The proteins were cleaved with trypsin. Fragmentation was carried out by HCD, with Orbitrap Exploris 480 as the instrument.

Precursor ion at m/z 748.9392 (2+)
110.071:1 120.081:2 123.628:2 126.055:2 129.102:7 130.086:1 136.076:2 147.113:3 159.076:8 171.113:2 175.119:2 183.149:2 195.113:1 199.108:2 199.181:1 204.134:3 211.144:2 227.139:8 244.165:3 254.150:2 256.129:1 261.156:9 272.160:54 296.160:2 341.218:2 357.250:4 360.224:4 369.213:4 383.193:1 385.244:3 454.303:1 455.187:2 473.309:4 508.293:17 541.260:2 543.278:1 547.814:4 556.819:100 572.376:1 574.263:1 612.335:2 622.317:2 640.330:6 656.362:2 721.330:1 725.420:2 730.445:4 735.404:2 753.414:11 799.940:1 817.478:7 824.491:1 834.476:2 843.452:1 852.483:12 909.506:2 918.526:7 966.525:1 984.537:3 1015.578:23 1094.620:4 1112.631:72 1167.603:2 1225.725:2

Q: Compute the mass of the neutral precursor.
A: It is 1495.864 Da, since (m/z − 1.00728) × 2 gives that value.

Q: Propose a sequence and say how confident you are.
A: TGLLPPTSGTVLVGGK
ID confidence: firm

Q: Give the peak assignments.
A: y1 at 147.113, y2 at 204.134, y3 at 261.156, y4 at 360.224, y5 at 473.309, y6 at 572.376, y8 at 730.445, y9 at 817.478, y10 at 918.526, y11 at 1015.578, y11++ at 508.293, y12 at 1112.631, y12++ at 556.819, y13 at 1225.725, b2 at 159.076, b3 at 272.160, b4 at 385.244, y1-H2O at 129.102, y1-NH3 at 130.086, y12-H2O at 1094.620, y12-H2O++ at 547.814, b3-H2O at 254.150, a3 at 244.165, a4 at 357.250, int. GL at 171.113, int. LP-CO at 183.149, int. PP at 195.113, int. PT at 199.108, int. LP at 211.144, int. PPT at 296.160, int. PPTS at 383.193, int. PPTSGT at 541.260, int. PTSGTV at 543.278

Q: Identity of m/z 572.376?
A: m/z 572.376, ion y6, the last 6 residues (VLVGGK), charge 1+.